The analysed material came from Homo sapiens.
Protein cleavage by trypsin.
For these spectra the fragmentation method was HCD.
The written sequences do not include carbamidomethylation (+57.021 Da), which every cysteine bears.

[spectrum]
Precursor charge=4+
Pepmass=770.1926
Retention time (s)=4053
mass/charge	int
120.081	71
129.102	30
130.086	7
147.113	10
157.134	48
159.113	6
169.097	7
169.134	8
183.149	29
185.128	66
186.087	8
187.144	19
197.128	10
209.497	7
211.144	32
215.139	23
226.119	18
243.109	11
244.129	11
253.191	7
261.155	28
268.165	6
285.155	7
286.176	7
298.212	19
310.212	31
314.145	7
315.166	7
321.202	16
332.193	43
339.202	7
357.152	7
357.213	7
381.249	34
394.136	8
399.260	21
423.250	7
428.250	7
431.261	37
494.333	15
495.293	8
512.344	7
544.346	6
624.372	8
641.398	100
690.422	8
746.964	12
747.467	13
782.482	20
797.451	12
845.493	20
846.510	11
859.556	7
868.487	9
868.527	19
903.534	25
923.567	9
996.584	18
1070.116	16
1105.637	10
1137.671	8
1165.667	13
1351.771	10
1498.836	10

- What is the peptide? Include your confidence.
  ALITLGNNAAFSVNQAIIRELGGIPIVANK (confidence 99%)

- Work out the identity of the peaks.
  120.081 = imm F, 129.102 = y_1-H2O+, 130.086 = y_1-NH3+, 147.113 = y_1+, 157.134 = a_2+, 183.149 = IP-CO internal, 185.128 = b_2+, 186.087 = NA internal, 187.144 = IT-CO internal, 197.128 = IT-H2O internal, 211.144 = IP internal, 215.139 = IT internal, 243.109 = NQ internal, 244.129 = y_2-NH3+, 261.155 = y_2+, 268.165 = GIP internal, 285.155 = LGN internal, 298.212 = b_3+, 310.212 = PIV internal, 314.145 = NQA internal, 315.166 = y_3-NH3+, 321.202 = y_6++, 332.193 = y_3+, 357.152 = GNNA internal, 381.249 = b_4-H2O+, 399.260 = b_4+, 431.261 = y_4+, 494.333 = b_5-H2O+, 495.293 = PIVAN internal, 512.344 = b_5+, 544.346 = y_5+, 624.372 = y_6-NH3+, 641.398 = y_6+, 690.422 = y_13++, 746.964 = y_14++, 747.467 = y_14++ isotope, 782.482 = y_15++, 797.451 = b_8+, 846.510 = y_16++, 868.487 = b_9+, 868.527 = y_9+, 903.534 = y_17++, 996.584 = y_19++, 1070.116 = y_20++

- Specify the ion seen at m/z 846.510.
  m/z 846.510 is assigned as y_16++, that is, the last 16 residues (QAIIRELGGIPIVANK), charge 2+.

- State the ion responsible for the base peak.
  The m/z 641.398 peak is y_6+, meaning the last 6 residues (PIVANK), charge 1+.

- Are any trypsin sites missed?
  No cut occurred after R19, so the count is 1.